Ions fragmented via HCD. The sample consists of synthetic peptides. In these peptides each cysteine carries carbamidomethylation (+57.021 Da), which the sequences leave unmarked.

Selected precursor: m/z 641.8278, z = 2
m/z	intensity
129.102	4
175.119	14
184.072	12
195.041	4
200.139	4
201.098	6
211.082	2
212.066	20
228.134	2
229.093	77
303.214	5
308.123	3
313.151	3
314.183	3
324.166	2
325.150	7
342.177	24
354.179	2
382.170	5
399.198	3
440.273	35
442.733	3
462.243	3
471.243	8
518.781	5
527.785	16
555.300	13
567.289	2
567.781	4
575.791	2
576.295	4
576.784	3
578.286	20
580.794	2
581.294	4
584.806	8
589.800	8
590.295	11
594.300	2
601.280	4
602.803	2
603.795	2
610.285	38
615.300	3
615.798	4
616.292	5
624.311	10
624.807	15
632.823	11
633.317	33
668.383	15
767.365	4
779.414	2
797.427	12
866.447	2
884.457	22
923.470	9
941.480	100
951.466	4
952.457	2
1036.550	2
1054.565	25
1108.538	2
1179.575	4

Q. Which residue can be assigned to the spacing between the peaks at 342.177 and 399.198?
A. Observed 57.021, residue mass 57.021, matched to glycine (G).

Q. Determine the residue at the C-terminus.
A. R, that is, arginine.

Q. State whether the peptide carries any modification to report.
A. None.

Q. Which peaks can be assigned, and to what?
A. y_1 +R 175.119, y_2 +K 303.214, y_3 +H 440.273, y_4 +D 555.300, y_5 +I 668.383, y_6 +E 797.427, y_7 +S 884.457, y_7^2+ 442.733, y_8 +G 941.480, y_8^2+ 471.243, y_9 +L 1054.565, y_9^2+ 527.785, y_10^2+ +N 584.806, b_2 +NN 229.093, b_3 +L 342.177, b_4 +G 399.198, b_10 1108.538, y_6-18 779.414, y_7-18 866.447, y_8-18 923.470, y_8-18^2+ 462.243, y_9-18 1036.550, y_9-18^2+ 518.781, y_10-17^2+ 576.295, b_2-18 211.082, b_2-17 212.066, b_3-18 324.166, b_3-17 325.150, b_4-17 382.170, a_2 201.098, a_3 314.183, prec-18^2+ 632.823, prec-17^2+ 633.317, internal-NL-28 200.139, internal-NL 228.134

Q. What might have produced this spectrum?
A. NNLGSEIDHKR, probability 99%